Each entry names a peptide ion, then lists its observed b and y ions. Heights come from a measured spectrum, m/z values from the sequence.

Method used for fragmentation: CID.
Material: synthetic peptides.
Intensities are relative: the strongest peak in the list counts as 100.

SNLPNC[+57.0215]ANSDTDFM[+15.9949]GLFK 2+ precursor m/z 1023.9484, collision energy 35
294.181, 1 = y(2)
315.166, 1 = b(3)
407.265, 1 = y(3)
412.219, 1 = b(4)
464.287, 3 = y(4)
526.262, 1 = b(5)
545.250, 1 = y(9)^2
611.322, 2 = y(5)
681.306, 1 = y(12)^2
686.293, 2 = b(6)
757.330, 2 = b(7)
758.391, 6 = y(6)
761.321, 1 = y(13)^2
818.343, 1 = y(14)^2
866.869, 100 = y(15)^2
871.373, 3 = b(8)
873.417, 4 = y(7)
923.411, 30 = y(16)^2
958.405, 2 = b(9)
974.465, 6 = y(8)
1073.432, 2 = b(10)
1089.492, 5 = y(9)
1174.479, 1 = b(11)
1176.524, 9 = y(10)
1289.506, 3 = b(12)
1290.567, 12 = y(11)
1361.604, 6 = y(12)
1436.575, 1 = b(13)
1521.635, 4 = y(13)
1583.610, 1 = b(14)
1635.678, 1 = y(14)
1640.632, 1 = b(15)
1732.731, 5 = y(15)
1753.716, 2 = b(16)
1845.815, 1 = y(16)
1900.784, 1 = b(17)

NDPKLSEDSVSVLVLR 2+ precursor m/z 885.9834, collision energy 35
288.203, 1 = y(2)
327.130, 1 = b(3)
387.271, 1 = y(3)
450.209, 1 = b(8)^2
455.225, 1 = b(4)
494.295, 1 = y(9)^2
500.355, 2 = y(4)
543.259, 1 = b(10)^2
568.309, 2 = b(5)
599.424, 1 = y(5)
602.333, 1 = y(11)^2
636.309, 1 = b(12)^2
655.341, 1 = b(6)
686.456, 3 = y(6)
722.922, 1 = y(13)^2
742.386, 1 = b(14)^2
771.448, 100 = y(14)^2
784.384, 1 = b(7)
785.524, 2 = y(7)
798.928, 1 = b(15)^2
828.962, 1 = y(15)^2
872.556, 4 = y(8)
899.411, 1 = b(8)
986.443, 1 = b(9)
987.583, 4 = y(9)
1085.511, 1 = b(10)
1116.626, 3 = y(10)
1172.543, 1 = b(11)
1203.658, 11 = y(11)
1271.611, 1 = b(12)
1316.742, 8 = y(12)
1384.695, 1 = b(13)
1444.837, 1 = y(13)
1483.764, 1 = b(14)
1541.890, 1 = y(14)
1596.848, 1 = b(15)

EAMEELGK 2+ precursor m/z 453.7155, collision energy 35
147.113, 16 = y(1)
201.087, 8 = b(2)
204.134, 69 = y(2)
288.155, 5 = y(5)^2
317.218, 47 = y(3)
353.676, 43 = y(6)^2
389.194, 4 = y(7)^2
446.261, 100 = y(4)
461.170, 2 = b(4)
575.304, 56 = y(5)
590.213, 5 = b(5)
703.297, 3 = b(6)
706.344, 13 = y(6)
760.318, 15 = b(7)
777.381, 6 = y(7)

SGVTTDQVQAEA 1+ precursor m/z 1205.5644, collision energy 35
418.193, 1 = y(4)
446.225, 1 = b(5)
517.262, 1 = y(5)
561.251, 4 = b(6)
645.320, 5 = y(6)
689.310, 6 = b(7)
760.347, 12 = y(7)
788.378, 42 = b(8)
861.395, 2 = y(8)
916.437, 33 = b(9)
962.443, 8 = y(9)
987.474, 70 = b(10)
1061.511, 2 = y(10)
1116.517, 100 = b(11)
1118.532, 1 = y(11)

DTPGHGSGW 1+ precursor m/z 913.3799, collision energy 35
349.151, 1 = y(3)
406.172, 1 = y(4)
508.215, 7 = b(5)
543.231, 11 = y(5)
565.237, 7 = b(6)
600.253, 6 = y(6)
652.269, 7 = b(7)
697.305, 100 = y(7)
709.290, 7 = b(8)
798.353, 31 = y(8)

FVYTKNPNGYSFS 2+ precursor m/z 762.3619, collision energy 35
247.144, 6 = b(2)
253.118, 3 = y(2)
340.150, 5 = y(3)
377.200, 1 = b(6)^2
410.207, 7 = b(3)
503.214, 3 = y(4)
507.238, 2 = y(9)^2
511.255, 10 = b(4)
511.259, 10 = b(9)^2
557.762, 1 = y(10)^2
560.235, 4 = y(5)
636.306, 6 = b(11)^2
639.293, 100 = y(11)^2
639.350, 100 = b(5)
674.278, 3 = y(6)
709.841, 20 = b(12)^2
753.393, 37 = b(6)
771.331, 12 = y(7)
850.446, 1 = b(7)
885.374, 30 = y(8)
964.489, 6 = b(8)
1013.469, 19 = y(9)
1021.510, 5 = b(9)
1114.516, 25 = y(10)
1184.573, 25 = b(10)
1271.605, 7 = b(11)
1277.580, 25 = y(11)

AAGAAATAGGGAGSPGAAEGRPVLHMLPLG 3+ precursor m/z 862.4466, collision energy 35
271.140, 1 = b(4)
286.176, 3 = y(3)
342.177, 3 = b(5)
399.260, 1 = y(4)
413.214, 4 = b(6)
440.260, 1 = y(8)^2
514.262, 4 = b(7)
530.301, 1 = y(5)
585.299, 9 = b(8)
595.347, 2 = y(11)^2
642.321, 3 = b(9)
659.869, 1 = y(12)^2
667.360, 2 = y(6)
695.387, 3 = y(13)^2
699.342, 4 = b(10)
756.363, 3 = b(11)
759.417, 1 = y(15)^2
780.444, 2 = y(7)
805.388, 3 = b(21)^2
807.943, 23 = y(16)^2
827.401, 11 = b(12)
851.459, 7 = y(17)^2
853.914, 5 = b(22)^2
884.422, 3 = b(13)
903.448, 1 = b(23)^2
915.488, 9 = y(19)^2
943.999, 18 = y(20)^2
959.990, 1 = b(24)^2
971.454, 5 = b(14)
972.510, 31 = y(21)^2
976.565, 1 = y(9)
1001.020, 100 = y(22)^2
1028.520, 1 = b(25)^2
1036.539, 40 = y(23)^2
1068.507, 1 = b(15)
1094.040, 2 = b(26)^2
1122.581, 27 = y(25)^2
1132.666, 1 = y(10)
1150.582, 18 = b(27)^2
1189.687, 1 = y(11)
1196.565, 1 = b(17)
1222.129, 1 = y(28)^2
1257.648, 1 = y(29)^2
1267.603, 1 = b(18)
1318.730, 1 = y(12)
1389.767, 1 = y(13)
1396.645, 1 = b(19)
1453.667, 1 = b(20)
1460.804, 1 = y(14)
1614.878, 1 = y(16)